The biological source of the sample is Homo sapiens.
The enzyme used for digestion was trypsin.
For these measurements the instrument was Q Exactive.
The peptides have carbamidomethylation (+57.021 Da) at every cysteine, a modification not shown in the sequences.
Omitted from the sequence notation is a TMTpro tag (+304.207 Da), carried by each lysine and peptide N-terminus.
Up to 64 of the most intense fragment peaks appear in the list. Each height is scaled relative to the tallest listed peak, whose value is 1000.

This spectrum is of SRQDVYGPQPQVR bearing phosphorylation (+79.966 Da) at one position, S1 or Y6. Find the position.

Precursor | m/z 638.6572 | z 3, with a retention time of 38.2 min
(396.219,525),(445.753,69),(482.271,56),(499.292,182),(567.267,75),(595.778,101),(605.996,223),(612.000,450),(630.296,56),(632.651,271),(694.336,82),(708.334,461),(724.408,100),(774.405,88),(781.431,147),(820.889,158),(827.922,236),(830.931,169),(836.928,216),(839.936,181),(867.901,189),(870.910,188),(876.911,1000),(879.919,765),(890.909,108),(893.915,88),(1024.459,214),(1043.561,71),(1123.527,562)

Site = Y6; peptide = SRQDVY(+79.97)GPQPQVR. The modification must be on Y6, not on S1, to fit b4 2+ at 396.219, y8 at 1024.459 and y9 at 1123.527.

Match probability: 0.99
Ions assigned:
396.219 → b4 2+
445.753 → b5 2+
482.271 → y4-NH3
499.292 → y4
567.267 → b6 2+
595.778 → b7 2+
605.996 → precursor-H3PO4 3+
632.651 → precursor-H2O 3+
708.334 → b9 2+
724.408 → y6
774.405 → b4-NH3
781.431 → y7
820.889 → b11 2+
1024.459 → y8
1123.527 → y9